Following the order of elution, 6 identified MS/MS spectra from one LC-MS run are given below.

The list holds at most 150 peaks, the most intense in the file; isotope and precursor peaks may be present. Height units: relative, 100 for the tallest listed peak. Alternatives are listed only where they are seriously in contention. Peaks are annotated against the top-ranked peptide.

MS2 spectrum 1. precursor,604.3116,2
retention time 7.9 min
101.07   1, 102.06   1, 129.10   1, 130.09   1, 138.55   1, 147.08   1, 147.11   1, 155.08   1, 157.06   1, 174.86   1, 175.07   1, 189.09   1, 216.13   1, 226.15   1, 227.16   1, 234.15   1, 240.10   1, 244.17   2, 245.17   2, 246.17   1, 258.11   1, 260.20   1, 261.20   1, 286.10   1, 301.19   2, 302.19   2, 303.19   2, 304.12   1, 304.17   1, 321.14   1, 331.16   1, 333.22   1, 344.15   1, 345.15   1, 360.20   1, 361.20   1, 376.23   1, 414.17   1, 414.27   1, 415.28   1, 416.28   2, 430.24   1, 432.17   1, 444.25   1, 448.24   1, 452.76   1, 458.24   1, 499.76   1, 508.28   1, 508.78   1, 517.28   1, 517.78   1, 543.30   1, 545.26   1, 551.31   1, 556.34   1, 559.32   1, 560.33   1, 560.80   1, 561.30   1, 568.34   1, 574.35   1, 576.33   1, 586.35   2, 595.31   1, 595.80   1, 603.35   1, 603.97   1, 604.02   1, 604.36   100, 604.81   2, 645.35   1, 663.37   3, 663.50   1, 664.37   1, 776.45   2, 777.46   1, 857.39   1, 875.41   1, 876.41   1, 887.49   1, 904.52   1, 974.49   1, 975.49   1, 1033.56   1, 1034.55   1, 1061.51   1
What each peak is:
101.07	Imm-Q
102.06	Imm-E
129.10	y1-H2O
130.09	y1-NH3
147.08	a2
147.11	y1
157.06	b2-H2O
175.07	b2
216.13	y2-H2O
234.15	y2
240.10	int. EQ-H2O
258.11	int. EQ
286.10	b3-H2O
304.12	b3
331.16	int. SKD
333.22	y3
414.17	b4-H2O
430.24	y4-H2O
432.17	b4
444.25	y8-NH3(2+)
448.24	y4
452.76	y8(2+)
508.28	y9-H2O(2+)
508.78	y9-H2O(2+) iso1
517.28	y9(2+)
517.78	y9(2+) iso1
545.26	b5
560.80	y10(2+)
561.30	y10(2+) iso1
576.33	y5
595.31	parent-H2O(2+)
595.80	parent-H2O(2+) iso1
645.35	y6-H2O
663.37	y6
664.37	y6 iso1
776.45	y7
777.46	y7 iso1
857.39	b8-H2O
875.41	b8
876.41	b8 iso1
887.49	y8-NH3
904.52	y8
974.49	b9
975.49	b9 iso1
1033.56	y9
1034.55	y9 iso1
1061.51	b10
Best match: SSEQISKDVSK [confident, 99%]
Explained intensity: 16% | Backbone bonds with an ion: 10 of 10 | Protein: Methyl-accepting chemotaxis protein (MCP) (MMP0929, Q6LYQ9) | Protein's organism: Methanococcus maripaludis | Observed mass: 1206.609 Da

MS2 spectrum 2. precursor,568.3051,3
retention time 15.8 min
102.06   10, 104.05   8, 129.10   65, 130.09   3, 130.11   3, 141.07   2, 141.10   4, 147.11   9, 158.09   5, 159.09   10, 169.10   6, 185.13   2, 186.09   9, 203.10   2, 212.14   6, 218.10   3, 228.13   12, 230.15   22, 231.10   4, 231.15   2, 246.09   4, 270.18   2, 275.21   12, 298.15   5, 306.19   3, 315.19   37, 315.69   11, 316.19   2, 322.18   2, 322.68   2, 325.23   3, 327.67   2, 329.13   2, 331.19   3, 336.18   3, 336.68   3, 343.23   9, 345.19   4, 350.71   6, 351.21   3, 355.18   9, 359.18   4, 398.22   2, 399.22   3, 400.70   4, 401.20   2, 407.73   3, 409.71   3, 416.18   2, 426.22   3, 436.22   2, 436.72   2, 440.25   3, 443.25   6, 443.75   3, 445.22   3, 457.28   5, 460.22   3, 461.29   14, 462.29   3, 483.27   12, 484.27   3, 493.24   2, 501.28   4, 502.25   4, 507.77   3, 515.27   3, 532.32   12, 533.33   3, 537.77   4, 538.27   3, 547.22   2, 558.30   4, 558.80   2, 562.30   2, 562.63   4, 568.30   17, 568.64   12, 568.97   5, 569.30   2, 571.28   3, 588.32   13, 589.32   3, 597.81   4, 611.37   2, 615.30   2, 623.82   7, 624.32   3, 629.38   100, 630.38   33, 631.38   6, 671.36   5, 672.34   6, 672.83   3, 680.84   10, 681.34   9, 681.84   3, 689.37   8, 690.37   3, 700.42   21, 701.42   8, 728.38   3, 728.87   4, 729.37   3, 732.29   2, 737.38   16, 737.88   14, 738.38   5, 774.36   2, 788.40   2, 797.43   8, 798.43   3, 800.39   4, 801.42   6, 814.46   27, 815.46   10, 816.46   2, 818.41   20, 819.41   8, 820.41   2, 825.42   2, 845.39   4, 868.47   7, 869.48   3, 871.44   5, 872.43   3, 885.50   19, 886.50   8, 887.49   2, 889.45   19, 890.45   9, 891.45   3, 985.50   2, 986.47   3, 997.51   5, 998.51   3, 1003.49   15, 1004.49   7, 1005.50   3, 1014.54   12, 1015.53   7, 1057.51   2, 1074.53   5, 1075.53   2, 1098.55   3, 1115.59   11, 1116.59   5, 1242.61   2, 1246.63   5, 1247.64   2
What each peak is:
102.06	Imm-E
104.05	Imm-M
129.10	y1-H2O
130.09	y1-NH3
130.11	y1-H2O iso1
141.10	int. AP-CO
147.11	y1
158.09	int. AN-CO
159.09	Imm-W
169.10	int. AP
186.09	int. AN
203.10	int. TE-CO
212.14	b2-H2O
218.10	int. NM-CO
228.13	int. IN
230.15	b2
231.10	int. TE
231.15	b2 iso1
246.09	int. NM
275.21	y2
315.19	y5(2+)
315.69	y5(2+) iso1
325.23	b3-H2O
336.18	b6-H2O(2+)
343.23	b3
345.19	b6(2+)
350.71	y6(2+)
351.21	y6(2+) iso1
355.18	int. PAW
359.18	int. INM
399.22	y7-NH3(2+)
400.70	b7-H2O(2+)
401.20	b7-H2O(2+) iso1
407.73	y7(2+)
409.71	b7(2+)
416.18	int. TEAN
426.22	int. APAW
436.22	b8-H2O(2+)
436.72	b8-H2O(2+) iso1
440.25	b4-NH3
443.25	y8(2+)
443.75	y8(2+) iso1
445.22	b8(2+)
457.28	b4
460.22	int. INMT
461.29	y3
462.29	y3 iso1
483.27	int. PAWK
493.24	b9-H2O(2+)
502.25	b9(2+)
507.77	y9(2+)
532.32	y4
533.33	y4 iso1
537.77	b10(2+)
538.27	b10(2+) iso1
558.30	y10(2+)
558.80	y10(2+) iso1
562.30	parent-H2O(3+)
562.63	parent-NH3(3+)
568.30	parent(3+)
568.64	parent(3+) iso1
568.97	parent(3+) iso2
569.30	parent(3+) iso3
571.28	b5-NH3
588.32	b5
589.32	b5 iso1
615.30	y11-NH3(2+)
623.82	y11(2+)
624.32	y11(2+) iso1
629.38	y5
630.38	y5 iso1
631.38	y5 iso2
671.36	b6-H2O
672.34	b6-NH3
680.84	y12(2+)
681.34	y12(2+) iso1
681.84	y12(2+) iso2
689.37	b6
700.42	y6
701.42	y6 iso1
728.38	y13-H2O(2+)
728.87	y13-NH3(2+)
729.37	y13-NH3(2+) iso1
737.38	y13(2+)
737.88	y13(2+) iso1
738.38	y13(2+) iso2
797.43	y7-NH3
798.43	y7-NH3 iso1
800.39	b7-H2O
801.42	y14(2+)
814.46	y7
815.46	y7 iso1
818.41	b7
819.41	b7 iso1
868.47	y8-NH3
869.48	y8-NH3 iso1
871.44	b8-H2O
872.43	b8-NH3
885.50	y8
886.50	y8 iso1
889.45	b8
890.45	b8 iso1
891.45	b8 iso2
986.47	b9-NH3
997.51	y9-NH3
998.51	y9-NH3 iso1
1003.49	b9
1004.49	b9 iso1
1005.50	b9 iso2
1014.54	y9
1015.53	y9 iso1
1057.51	b10-NH3
1074.53	b10
1075.53	b10 iso1
1098.55	y10-NH3
1115.59	y10
1116.59	y10 iso1
1242.61	b12
1246.63	y11
1247.64	y11 iso1
Best match: TKINMTEANAPAWKK [confident, 99%]
Explained intensity: 93% | Backbone bonds with an ion: 14 of 14 | Protein: Tungsten containing formylmethanofuran dehydrogenase, subunit F (fwdF, Q6LXV1) | Protein's organism: Methanococcus maripaludis | Observed mass: 1701.893 Da

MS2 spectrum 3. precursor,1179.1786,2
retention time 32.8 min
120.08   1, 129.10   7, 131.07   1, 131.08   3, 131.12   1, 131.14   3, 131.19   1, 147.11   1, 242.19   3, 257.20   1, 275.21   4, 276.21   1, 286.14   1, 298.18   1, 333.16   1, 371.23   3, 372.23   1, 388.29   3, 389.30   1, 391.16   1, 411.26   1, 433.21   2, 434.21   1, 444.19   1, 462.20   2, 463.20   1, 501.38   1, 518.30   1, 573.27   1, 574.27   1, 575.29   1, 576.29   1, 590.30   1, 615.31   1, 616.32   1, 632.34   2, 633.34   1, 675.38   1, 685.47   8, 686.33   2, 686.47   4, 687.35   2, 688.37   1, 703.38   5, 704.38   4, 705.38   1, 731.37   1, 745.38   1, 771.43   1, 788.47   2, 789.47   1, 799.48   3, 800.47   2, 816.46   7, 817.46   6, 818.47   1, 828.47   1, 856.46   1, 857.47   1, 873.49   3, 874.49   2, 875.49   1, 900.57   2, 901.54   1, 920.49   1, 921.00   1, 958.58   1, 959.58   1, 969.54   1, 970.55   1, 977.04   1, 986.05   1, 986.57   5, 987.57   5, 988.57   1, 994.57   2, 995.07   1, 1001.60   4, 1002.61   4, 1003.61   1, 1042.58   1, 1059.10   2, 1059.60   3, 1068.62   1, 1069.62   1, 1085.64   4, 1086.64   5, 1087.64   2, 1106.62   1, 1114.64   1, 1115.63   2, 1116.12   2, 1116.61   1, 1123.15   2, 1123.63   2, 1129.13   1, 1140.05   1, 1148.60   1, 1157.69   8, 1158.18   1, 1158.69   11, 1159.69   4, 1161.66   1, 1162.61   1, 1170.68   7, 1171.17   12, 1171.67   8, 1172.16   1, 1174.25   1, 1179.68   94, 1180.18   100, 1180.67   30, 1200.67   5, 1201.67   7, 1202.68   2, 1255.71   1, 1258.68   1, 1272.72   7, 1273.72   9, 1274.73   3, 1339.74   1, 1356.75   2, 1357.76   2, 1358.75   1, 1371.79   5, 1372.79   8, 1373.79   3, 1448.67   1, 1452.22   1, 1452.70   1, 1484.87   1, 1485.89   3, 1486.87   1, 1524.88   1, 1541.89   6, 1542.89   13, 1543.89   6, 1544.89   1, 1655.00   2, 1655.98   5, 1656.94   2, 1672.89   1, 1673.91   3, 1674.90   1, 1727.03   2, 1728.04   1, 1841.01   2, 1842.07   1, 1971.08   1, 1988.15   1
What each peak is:
120.08	Imm-F
129.10	y1-H2O
147.11	y1
242.19	b2
257.20	y2-H2O
275.21	y2
276.21	y2 iso1
298.18	int. PSL
333.16	int. FNA
371.23	b3
372.23	b3 iso1
388.29	y3
389.30	y3 iso1
391.16	int. EFN
411.26	int. PSLI
462.20	int. EFNA
463.20	int. EFNA iso1
501.38	y4
518.30	b4
615.31	b5-NH3
632.34	b5
633.34	b5 iso1
675.38	a6
685.47	y6
686.47	y6 iso1
703.38	b6
704.38	b6 iso1
705.38	b6 iso2
816.46	b7
817.46	b7 iso1
818.47	b7 iso2
856.46	b8-NH3
857.47	b8-NH3 iso1
873.49	b8
874.49	b8 iso1
875.49	b8 iso2
900.57	y8
920.49	b18-NH3(2+)
958.58	a9
959.58	a9 iso1
969.54	b9-NH3
970.55	b9-NH3 iso1
986.57	b9
987.57	b9 iso1
988.57	b9 iso2
1001.60	y9
1002.61	y9 iso1
1003.61	y9 iso2
1068.62	b10-NH3
1069.62	b10-NH3 iso1
1085.64	b10
1086.64	b10 iso1
1087.64	b10 iso2
1157.69	y11
1158.69	y11 iso1
1159.69	y11 iso2
1170.68	parent-NH3(2+)
1171.17	parent-NH3(2+) iso1
1171.67	parent-NH3(2+) iso2
1172.16	parent-NH3(2+) iso3
1200.67	b11
1201.67	b11 iso1
1202.68	b11 iso2
1272.72	y12
1273.72	y12 iso1
1274.73	y12 iso2
1339.74	b13-NH3
1356.75	b13
1357.76	b13 iso1
1371.79	y13
1484.87	y14
1524.88	y15-NH3
1541.89	y15
1655.00	y16
1672.89	b16
Best match: IKEFNALGLVDGVTTNPSLIKK [confident, 99%]
Explained intensity: 40% | Backbone bonds with an ion: 17 of 21 | Protein: Probable transaldolase (tal, Q6LXP1) | Protein's organism: Methanococcus maripaludis | Observed mass: 2356.343 Da

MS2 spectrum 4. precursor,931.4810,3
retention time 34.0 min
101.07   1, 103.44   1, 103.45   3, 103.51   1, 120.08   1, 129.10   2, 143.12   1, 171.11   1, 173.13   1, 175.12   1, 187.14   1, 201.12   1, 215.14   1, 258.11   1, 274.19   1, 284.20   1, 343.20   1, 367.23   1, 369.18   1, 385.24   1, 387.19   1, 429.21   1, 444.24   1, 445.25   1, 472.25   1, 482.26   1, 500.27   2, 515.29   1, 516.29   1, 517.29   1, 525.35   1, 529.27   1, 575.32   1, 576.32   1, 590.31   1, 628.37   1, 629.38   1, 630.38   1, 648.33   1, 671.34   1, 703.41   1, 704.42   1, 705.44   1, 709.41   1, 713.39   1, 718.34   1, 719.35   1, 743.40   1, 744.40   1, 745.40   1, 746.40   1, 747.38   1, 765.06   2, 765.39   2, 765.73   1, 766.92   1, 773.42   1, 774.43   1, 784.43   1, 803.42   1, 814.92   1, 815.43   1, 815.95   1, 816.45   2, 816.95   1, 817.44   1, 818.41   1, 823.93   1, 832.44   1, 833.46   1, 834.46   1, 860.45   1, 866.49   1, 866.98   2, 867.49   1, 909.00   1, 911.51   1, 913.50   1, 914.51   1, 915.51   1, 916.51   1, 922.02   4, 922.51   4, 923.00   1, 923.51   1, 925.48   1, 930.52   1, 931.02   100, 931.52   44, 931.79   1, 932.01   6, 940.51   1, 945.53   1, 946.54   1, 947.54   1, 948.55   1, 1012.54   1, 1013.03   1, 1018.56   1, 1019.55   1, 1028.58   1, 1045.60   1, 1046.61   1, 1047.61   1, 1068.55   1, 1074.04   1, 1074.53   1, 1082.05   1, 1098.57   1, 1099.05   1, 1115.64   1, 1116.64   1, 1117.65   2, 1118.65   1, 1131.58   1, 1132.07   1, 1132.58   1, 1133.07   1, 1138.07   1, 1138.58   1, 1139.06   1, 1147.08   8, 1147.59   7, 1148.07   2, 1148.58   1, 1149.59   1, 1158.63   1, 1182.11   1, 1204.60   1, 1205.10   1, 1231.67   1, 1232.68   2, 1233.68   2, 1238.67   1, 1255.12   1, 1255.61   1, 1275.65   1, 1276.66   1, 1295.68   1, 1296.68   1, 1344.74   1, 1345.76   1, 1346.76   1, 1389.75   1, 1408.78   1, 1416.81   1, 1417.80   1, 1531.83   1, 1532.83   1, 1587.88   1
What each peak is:
101.07	Imm-Q
129.10	y1-H2O
143.12	a2
171.11	b2
284.20	b3
367.23	b4-H2O
385.24	b4
387.19	int. GLTD
482.26	b5-H2O
500.27	b5
525.35	y4
911.51	y16(2+)
922.51	y7-H2O
923.51	y7-H2O iso1
925.48	parent-H2O(3+)
940.51	y7
1012.54	y18(2+)
1068.55	y8
1098.57	y20(2+)
1138.07	y21-H2O(2+)
1138.58	y21-H2O(2+) iso1
1147.08	y21(2+)
1147.59	y21(2+) iso1
1204.60	y22(2+)
1205.10	y22(2+) iso1
1238.67	y10
1255.12	y23(2+)
1255.61	y23(2+) iso1
1295.68	y11
1296.68	y11 iso1
1408.78	y12
Best match: LGLTDPGDSDVNSILGGIQHYDHLKK [probable, 90%]
Explained intensity: 14% | Backbone bonds with an ion: 13 of 25 | Protein: DUF373 family protein (MMP1109, Q6LY82) | Protein's organism: Methanococcus maripaludis | Observed mass: 2791.421 Da

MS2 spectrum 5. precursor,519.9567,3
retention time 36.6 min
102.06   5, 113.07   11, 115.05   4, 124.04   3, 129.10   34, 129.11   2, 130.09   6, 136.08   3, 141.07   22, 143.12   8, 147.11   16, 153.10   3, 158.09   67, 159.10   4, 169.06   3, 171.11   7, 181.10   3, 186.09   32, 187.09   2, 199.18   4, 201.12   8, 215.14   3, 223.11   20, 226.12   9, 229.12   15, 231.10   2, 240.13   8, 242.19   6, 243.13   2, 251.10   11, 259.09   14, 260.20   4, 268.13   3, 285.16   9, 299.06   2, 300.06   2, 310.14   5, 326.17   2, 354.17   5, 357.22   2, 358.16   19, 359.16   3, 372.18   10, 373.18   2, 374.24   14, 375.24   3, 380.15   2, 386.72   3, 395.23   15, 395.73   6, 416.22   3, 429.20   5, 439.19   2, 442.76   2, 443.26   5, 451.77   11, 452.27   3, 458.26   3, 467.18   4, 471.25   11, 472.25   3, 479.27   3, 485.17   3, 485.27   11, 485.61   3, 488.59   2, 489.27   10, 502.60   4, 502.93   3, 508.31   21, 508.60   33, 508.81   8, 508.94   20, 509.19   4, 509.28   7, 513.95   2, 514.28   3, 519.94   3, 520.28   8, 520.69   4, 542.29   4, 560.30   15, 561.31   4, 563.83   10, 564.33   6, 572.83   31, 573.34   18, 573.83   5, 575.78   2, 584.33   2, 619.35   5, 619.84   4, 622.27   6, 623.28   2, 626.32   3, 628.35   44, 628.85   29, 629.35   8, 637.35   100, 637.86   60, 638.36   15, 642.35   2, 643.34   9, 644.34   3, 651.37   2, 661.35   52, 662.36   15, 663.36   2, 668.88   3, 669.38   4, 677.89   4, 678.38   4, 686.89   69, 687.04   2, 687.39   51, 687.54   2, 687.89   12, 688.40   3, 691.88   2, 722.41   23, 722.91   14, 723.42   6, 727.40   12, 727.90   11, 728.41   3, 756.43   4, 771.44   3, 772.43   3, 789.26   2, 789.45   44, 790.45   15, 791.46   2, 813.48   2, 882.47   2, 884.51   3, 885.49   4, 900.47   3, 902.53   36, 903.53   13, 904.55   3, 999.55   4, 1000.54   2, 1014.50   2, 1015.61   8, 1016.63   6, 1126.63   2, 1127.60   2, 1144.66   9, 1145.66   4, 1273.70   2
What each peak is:
102.06	Imm-E
129.10	y1-H2O
130.09	y1-NH3
143.12	int. AV-CO
147.11	y1
158.09	a2
159.10	a2 iso1
169.06	b2-NH3
171.11	int. AV
186.09	b2
187.09	b2 iso1
201.12	int. VE-CO
215.14	int. EI-CO
229.12	int. VE
231.10	int. EE-CO
242.19	y2-H2O
243.13	int. EI
259.09	int. EE
260.20	y2
268.13	b3-NH3
285.16	b3
354.17	int. EEI-H2O
357.22	y3-NH3
358.16	int. VEE
359.16	int. VEE iso1
372.18	int. EEI
373.18	int. EEI iso1
374.24	y3
375.24	y3 iso1
386.72	y7-NH3(2+)
395.23	y7(2+)
395.73	y7(2+) iso1
429.20	int. AVEE
442.76	y8-H2O(2+)
443.26	y8-NH3(2+)
451.77	y8(2+)
452.27	y8(2+) iso1
458.26	y12(3+)
471.25	int. VEEI
472.25	int. VEEI iso1
489.27	y4
508.31	y9(2+)
508.81	y9(2+) iso1
513.95	parent-H2O(3+)
514.28	parent-NH3(3+)
560.30	y5
561.31	y5 iso1
563.83	y10-H2O(2+)
564.33	y10-H2O(2+) iso1
572.83	y10(2+)
573.34	y10(2+) iso1
573.83	y10(2+) iso2
628.35	y11-H2O(2+)
628.85	y11-H2O(2+) iso1
629.35	y11-H2O(2+) iso2
637.35	y11(2+)
637.86	y11(2+) iso1
638.36	y11(2+) iso2
643.34	y6-H2O
661.35	y6
662.36	y6 iso1
663.36	y6 iso2
677.89	y12-H2O(2+)
678.38	y12-NH3(2+)
686.89	y12(2+)
687.39	y12(2+) iso1
687.89	y12(2+) iso2
688.40	y12(2+) iso3
722.41	y13(2+)
722.91	y13(2+) iso1
723.42	y13(2+) iso2
771.44	y7-H2O
789.45	y7
790.45	y7 iso1
791.46	y7 iso2
902.53	y8
903.53	y8 iso1
1015.61	y9
1144.66	y10
1145.66	y10 iso1
1273.70	y11
Best match: NAVEEIIKTADNLK [confident, 99%]
Explained intensity: 77% | Backbone bonds with an ion: 13 of 13 | Protein: Threonine--tRNA ligase (thrS, Q6M057) | Protein's organism: Methanococcus maripaludis | Observed mass: 1556.848 Da

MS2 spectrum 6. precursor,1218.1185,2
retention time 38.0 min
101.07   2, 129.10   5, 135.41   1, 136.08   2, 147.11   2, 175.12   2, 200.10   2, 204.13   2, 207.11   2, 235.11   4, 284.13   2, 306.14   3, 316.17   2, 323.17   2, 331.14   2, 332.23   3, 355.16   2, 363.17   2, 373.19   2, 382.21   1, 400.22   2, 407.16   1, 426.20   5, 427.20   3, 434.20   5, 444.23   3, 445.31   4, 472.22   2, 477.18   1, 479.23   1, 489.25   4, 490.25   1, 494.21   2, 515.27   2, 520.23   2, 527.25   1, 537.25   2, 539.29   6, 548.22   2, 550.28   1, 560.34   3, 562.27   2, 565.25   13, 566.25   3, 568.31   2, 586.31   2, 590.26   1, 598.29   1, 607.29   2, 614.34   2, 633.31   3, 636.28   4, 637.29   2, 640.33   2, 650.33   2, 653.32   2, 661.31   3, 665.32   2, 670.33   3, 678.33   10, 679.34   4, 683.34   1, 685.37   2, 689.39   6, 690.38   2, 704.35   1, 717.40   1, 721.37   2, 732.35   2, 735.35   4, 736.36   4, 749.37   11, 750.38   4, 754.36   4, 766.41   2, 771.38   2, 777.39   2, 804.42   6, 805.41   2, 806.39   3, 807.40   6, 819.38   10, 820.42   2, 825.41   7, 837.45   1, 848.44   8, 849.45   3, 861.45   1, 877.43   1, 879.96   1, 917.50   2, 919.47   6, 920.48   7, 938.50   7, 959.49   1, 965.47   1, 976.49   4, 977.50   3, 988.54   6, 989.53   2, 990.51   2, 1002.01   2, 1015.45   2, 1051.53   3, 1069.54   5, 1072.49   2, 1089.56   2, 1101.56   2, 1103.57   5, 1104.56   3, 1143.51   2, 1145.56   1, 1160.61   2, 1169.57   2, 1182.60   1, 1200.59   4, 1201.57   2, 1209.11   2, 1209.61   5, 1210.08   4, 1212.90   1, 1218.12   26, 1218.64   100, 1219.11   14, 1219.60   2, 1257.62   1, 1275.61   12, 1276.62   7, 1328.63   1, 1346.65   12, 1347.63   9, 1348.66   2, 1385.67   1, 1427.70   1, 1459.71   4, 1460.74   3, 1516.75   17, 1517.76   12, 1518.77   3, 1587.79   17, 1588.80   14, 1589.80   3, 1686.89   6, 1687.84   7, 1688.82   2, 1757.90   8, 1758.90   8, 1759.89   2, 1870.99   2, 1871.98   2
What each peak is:
101.07	Imm-Q
129.10	y1-H2O
136.08	Imm-Y
147.11	y1
200.10	int. AQ
204.13	y2
207.11	a2
235.11	b2
306.14	b3
316.17	int. MIA
331.14	int. AQM
332.23	y3
363.17	int. YAQ
373.19	int. QMI
434.20	b4
444.23	int. AQMI
445.31	y4
494.21	int. YAQM
537.25	a5
548.22	b5-NH3
560.34	y5
565.25	b5
566.25	b5 iso1
650.33	a6
661.31	b6-NH3
665.32	y13-NH3(2+)
678.33	b6
679.34	b6 iso1
689.39	y6
721.37	y14-H2O(2+)
749.37	b7
750.38	b7 iso1
804.42	y7
848.44	b8
917.50	y8
919.47	b9
976.49	b10
977.50	b10 iso1
988.54	y9
989.53	y9 iso1
1103.57	y10
1160.61	b12
1182.60	y23(2+)
1201.57	y11-NH3
1209.11	parent-H2O(2+)
1209.61	parent-NH3(2+)
1218.12	parent(2+)
1275.61	y12
1276.62	y12 iso1
1328.63	y13-H2O
1346.65	y13
1459.71	y14
1516.75	y15
1517.76	y15 iso1
1518.77	y15 iso2
1587.79	y16
1588.80	y16 iso1
1589.80	y16 iso2
1757.90	y18
1758.90	y18 iso1
1759.89	y18 iso2
1870.99	y19
1871.98	y19 iso1
Best match: AYAQMIAVAGLAGDDALDEDLKGK [confident, 99%]
Explained intensity: 49% | Backbone bonds with an ion: 22 of 23 | Protein: Large ribosomal subunit protein uL10 (rpl10, Q6M0L1) | Protein's organism: Methanococcus maripaludis | Observed mass: 2434.222 Da

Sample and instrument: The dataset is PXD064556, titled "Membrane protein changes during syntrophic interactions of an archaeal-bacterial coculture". Species listed for the study: Nitratidesulfovibrio vulgaris str. Hildenborough and Methanococcus maripaludis S2. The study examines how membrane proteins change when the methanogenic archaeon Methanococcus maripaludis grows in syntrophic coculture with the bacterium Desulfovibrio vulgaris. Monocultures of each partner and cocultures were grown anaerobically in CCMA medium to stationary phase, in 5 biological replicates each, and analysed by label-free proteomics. The sample: treatment: monoculture; material: whole cells; medium: CCMA medium, anaerobic, 37 °C; time: stationary phase. Protease used: trypsin. Note that the data were acquired on Orbitrap Exploris 480 with HCD fragmentation.